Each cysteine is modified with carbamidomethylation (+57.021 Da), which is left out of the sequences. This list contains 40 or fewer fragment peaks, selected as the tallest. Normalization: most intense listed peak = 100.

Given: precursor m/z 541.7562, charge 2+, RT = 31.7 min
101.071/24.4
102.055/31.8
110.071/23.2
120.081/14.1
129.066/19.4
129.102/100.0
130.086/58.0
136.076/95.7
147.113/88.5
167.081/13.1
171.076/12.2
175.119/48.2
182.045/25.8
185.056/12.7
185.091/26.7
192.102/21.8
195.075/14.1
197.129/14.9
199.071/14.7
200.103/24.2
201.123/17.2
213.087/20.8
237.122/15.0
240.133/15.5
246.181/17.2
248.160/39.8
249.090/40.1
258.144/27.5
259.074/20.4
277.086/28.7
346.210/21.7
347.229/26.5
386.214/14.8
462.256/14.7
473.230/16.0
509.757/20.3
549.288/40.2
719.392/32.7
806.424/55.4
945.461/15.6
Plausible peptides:
1. M[+15.9949]ESGLSDVTK | high, 99%
Formula: C43H75N11O19S
Monoisotopic mass: 1081.4961 Da
Precursor mass error: +1.6 ppm
Intensity explained: 56%
From protein: Protein THEM6 (THEM6, Q8WUY1)
Species: Homo sapiens
What each peak is:
y1+ +K	147.113
y2+ +T	248.160
y3+ +V	347.229
y4+ +D	462.256
y5+ +S	549.288
y7+ +GL	719.392
y8+ +S	806.424
b2+ +M[+15.9949]E	277.086
y1-H2O+	129.102
y1-NH3+	130.086
b2-CH4SO+	213.087
b2-H2O+	259.074
a2+	249.090
prec-CH4SO++	509.757
internal SGL-H2O	240.133
internal SGL	258.144
imm. E	102.055

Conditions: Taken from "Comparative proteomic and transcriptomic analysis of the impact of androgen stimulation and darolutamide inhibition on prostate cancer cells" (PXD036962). Organism: Homo sapiens. The sample: strain: VCaP; material: prostate cancer cell line. The protease here was trypsin. MS instrument: Q Exactive Plus | fragmentation: HCD.